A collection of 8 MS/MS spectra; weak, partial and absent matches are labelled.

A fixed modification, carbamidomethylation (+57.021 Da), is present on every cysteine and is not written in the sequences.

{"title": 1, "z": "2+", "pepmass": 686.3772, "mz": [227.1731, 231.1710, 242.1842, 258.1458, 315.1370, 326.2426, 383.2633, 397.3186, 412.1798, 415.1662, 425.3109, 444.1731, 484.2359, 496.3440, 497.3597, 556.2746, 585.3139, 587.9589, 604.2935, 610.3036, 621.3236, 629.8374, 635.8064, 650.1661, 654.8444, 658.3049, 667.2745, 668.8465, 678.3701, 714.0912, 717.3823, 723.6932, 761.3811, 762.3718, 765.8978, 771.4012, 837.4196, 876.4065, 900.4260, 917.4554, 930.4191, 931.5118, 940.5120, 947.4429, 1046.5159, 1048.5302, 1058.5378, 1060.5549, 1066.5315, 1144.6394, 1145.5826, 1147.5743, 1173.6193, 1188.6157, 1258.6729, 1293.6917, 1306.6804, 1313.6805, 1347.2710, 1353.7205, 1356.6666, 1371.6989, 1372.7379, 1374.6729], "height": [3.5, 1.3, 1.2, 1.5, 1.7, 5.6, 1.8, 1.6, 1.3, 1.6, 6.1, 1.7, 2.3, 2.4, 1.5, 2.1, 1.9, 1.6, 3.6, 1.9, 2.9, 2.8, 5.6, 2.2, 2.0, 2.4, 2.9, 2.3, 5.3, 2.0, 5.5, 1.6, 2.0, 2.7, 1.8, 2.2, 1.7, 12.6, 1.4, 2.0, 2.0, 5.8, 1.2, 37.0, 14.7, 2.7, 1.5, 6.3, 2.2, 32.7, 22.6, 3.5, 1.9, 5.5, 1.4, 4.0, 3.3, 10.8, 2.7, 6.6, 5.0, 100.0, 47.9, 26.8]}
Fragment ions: 227.1731 = b2; 326.2426 = b3; 383.2633 = int(LVVA); 397.3186 = a4; 425.3109 = b4; 496.3440 = b5; 621.3236 = y11-NH3(2+); 629.8374 = y11(2+); 761.3811 = y6; 876.4065 = y7; 930.4191 = y8-NH3; 947.4429 = y8; 1046.5159 = y9; 1145.5826 = y10; 1258.6729 = y11
Peptide: ILVVADNNK(hib)DGK 65% or ILVVADNNKDGK(hib) 25%

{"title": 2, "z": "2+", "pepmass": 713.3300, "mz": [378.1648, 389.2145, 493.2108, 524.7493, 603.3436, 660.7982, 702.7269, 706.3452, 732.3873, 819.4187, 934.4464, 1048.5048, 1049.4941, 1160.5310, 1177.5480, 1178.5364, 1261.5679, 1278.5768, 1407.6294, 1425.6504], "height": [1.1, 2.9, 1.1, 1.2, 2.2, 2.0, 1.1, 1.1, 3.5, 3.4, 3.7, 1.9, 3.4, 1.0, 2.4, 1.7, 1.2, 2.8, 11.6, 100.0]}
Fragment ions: 378.1648 = b3; 389.2145 = y3; 524.7493 = y8(2+); 603.3436 = y4; 732.3873 = y5; 819.4187 = y6; 934.4464 = y7; 1261.5679 = y10-NH3; 1278.5768 = y10; 1425.6504 = precursor
Peptide: FTENDSEK(hib)VDR 90%
Modified residues: hydroxyisobutyrylation on K8

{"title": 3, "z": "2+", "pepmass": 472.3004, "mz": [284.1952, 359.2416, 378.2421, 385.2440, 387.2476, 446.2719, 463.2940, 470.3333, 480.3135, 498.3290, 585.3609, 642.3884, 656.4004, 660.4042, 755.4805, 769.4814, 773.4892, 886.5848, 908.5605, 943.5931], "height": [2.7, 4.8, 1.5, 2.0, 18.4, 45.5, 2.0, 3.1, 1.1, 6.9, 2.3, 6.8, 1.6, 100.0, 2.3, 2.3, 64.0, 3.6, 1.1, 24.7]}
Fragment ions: 284.1952 = b3; 359.2416 = y3; 378.2421 = y6-H2O(2+); 385.2440 = b7(2+); 387.2476 = y6(2+); 446.2719 = y4; 463.2940 = precursor-H2O(2+); 470.3333 = a4; 480.3135 = b4-H2O; 498.3290 = b4; 585.3609 = b5; 642.3884 = y5-H2O; 656.4004 = b6; 660.4042 = y5; 755.4805 = y6-H2O; 769.4814 = b7; 773.4892 = y6; 943.5931 = precursor
Peptide: GLIK(hib)SAIR 90%
Modified residues: hydroxyisobutyrylation on K4

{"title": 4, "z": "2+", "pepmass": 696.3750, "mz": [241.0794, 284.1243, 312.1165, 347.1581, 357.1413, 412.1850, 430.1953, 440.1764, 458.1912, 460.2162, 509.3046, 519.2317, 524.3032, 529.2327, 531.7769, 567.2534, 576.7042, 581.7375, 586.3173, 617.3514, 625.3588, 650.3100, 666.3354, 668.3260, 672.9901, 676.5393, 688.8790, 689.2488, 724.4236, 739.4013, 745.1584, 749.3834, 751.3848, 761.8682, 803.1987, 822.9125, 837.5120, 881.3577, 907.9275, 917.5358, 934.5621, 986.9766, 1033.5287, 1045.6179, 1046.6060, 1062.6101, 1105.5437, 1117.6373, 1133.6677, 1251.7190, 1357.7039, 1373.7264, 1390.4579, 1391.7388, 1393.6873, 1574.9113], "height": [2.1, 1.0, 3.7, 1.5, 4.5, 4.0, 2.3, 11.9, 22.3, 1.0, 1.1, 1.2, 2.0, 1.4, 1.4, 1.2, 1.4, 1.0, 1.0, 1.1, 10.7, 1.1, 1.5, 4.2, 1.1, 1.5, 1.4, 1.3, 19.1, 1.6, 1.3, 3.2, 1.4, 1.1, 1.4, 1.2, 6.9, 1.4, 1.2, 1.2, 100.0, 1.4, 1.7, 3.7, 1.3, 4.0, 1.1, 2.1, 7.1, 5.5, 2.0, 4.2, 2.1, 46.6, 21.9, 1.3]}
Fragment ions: 241.0794 = b2-H2O; 312.1165 = b3-H2O; 430.1953 = a4; 440.1764 = b4-H2O; 458.1912 = b4; 524.3032 = y3; 625.3588 = y4; 650.3100 = b6-H2O; 668.3260 = b6; 724.4236 = y5; 749.3834 = b7-H2O; 837.5120 = y6; 917.5358 = y7-NH3; 934.5621 = y7; 1062.6101 = y8; 1133.6677 = y9; 1391.7388 = precursor
Peptide: EEAQPIVTK(hib)YK 85%
Modified residues: hydroxyisobutyrylation on K9

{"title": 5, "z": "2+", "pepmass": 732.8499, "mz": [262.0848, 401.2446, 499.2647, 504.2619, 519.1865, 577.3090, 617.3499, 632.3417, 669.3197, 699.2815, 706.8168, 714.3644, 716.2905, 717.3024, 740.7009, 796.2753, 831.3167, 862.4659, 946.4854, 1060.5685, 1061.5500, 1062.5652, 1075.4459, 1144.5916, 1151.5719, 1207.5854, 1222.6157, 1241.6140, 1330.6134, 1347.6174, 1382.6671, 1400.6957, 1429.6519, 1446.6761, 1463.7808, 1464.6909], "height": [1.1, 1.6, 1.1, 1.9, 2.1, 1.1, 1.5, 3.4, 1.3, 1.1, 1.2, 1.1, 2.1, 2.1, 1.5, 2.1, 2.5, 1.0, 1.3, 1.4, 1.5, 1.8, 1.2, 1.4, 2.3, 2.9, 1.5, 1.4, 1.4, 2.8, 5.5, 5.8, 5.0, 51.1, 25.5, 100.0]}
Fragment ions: 504.2619 = y4; 519.1865 = b4; 617.3499 = y5; 669.3197 = b5-CH4SO; 714.3644 = y6-H2O; 716.2905 = b5-NH3; 831.3167 = b6-NH3; 1207.5854 = y9; 1464.6909 = precursor
Peptide: QEM(ox)NK(hib)DLEEVK 40%

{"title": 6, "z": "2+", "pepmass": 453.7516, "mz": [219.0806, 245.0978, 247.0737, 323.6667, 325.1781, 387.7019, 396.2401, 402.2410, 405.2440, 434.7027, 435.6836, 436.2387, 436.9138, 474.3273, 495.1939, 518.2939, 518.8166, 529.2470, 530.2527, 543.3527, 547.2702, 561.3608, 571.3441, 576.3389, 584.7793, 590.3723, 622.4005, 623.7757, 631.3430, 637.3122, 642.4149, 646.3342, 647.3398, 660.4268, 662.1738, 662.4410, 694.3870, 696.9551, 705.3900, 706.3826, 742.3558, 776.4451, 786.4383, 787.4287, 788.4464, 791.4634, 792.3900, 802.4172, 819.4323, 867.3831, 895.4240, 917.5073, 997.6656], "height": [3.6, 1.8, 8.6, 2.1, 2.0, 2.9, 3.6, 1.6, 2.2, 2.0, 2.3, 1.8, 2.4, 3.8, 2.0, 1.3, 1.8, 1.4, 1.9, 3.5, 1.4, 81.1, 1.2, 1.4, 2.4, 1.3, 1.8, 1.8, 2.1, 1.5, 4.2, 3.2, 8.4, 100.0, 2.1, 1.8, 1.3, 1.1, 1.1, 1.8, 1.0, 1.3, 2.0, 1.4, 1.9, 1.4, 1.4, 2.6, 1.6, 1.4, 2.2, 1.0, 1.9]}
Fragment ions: 219.0806 = a2; 247.0737 = b2; 396.2401 = y6(2+); 474.3273 = y3; 543.3527 = y4-H2O; 561.3608 = y4; 642.4149 = y5-H2O; 660.4268 = y5; 791.4634 = y6
Peptide: DMVSK(hib)LK 70% or DMVSKLK(hib) 20%

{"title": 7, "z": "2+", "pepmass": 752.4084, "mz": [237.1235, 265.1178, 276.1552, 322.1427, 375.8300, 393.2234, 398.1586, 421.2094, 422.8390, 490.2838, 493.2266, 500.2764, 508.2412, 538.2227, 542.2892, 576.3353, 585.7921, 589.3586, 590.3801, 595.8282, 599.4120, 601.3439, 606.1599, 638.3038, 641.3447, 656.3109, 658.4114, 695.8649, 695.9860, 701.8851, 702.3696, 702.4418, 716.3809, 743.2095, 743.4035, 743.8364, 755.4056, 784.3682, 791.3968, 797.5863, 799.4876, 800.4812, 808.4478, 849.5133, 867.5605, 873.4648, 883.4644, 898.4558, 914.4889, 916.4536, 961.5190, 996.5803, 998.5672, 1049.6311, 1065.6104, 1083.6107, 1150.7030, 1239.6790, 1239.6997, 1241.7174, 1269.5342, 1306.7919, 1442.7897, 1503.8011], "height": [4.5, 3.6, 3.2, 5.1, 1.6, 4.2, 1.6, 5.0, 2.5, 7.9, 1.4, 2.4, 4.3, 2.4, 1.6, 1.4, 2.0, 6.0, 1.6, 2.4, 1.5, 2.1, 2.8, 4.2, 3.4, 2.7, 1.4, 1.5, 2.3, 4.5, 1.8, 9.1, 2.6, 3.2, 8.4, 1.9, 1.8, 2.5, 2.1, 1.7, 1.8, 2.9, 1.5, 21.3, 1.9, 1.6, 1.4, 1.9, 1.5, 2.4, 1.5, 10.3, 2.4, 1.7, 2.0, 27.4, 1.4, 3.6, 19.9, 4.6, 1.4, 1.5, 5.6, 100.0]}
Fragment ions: 237.1235 = a2; 265.1178 = b2; 276.1552 = y2; 322.1427 = b3; 421.2094 = b4; 490.2838 = y3; 508.2412 = b5; 589.3586 = y4; 701.8851 = y11(2+); 702.4418 = y5; 743.4035 = precursor-H2O(2+); 784.3682 = b7-H2O; 849.5133 = y6; 996.5803 = y7; 1065.6104 = y8-H2O; 1083.6107 = y8; 1239.6997 = y10
Peptide: TYGVSFFLVK(hib)EK 90%
Modified residues: hydroxyisobutyrylation on K10

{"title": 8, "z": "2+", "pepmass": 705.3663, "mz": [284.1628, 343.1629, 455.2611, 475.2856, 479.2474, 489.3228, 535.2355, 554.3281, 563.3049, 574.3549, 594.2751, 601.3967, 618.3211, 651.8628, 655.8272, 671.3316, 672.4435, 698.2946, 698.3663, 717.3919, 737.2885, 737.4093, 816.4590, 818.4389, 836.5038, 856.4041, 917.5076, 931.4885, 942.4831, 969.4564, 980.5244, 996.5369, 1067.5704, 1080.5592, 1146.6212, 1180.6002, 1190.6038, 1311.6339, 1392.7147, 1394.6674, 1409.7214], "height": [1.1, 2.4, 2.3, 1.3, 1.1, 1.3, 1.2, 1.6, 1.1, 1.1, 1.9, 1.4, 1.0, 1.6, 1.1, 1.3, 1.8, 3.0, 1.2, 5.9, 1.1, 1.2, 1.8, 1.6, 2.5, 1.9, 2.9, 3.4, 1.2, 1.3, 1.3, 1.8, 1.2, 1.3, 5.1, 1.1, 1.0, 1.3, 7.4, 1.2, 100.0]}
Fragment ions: 455.2611 = y4; 479.2474 = b3; 554.3281 = y5; 594.2751 = b4; 717.3919 = y6; 816.4590 = y7; 856.4041 = b6; 931.4885 = y8; 1409.7214 = precursor
Peptide: YTK(hib)DVYVPNPK 40%

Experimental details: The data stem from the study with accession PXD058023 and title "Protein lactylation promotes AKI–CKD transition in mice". Sample organism: Mus musculus. Protein cleavage by trypsin. Measurements were performed with timsTOF Pro as the instrument. Charge deconvolution was applied to those fragments whose charge was readable.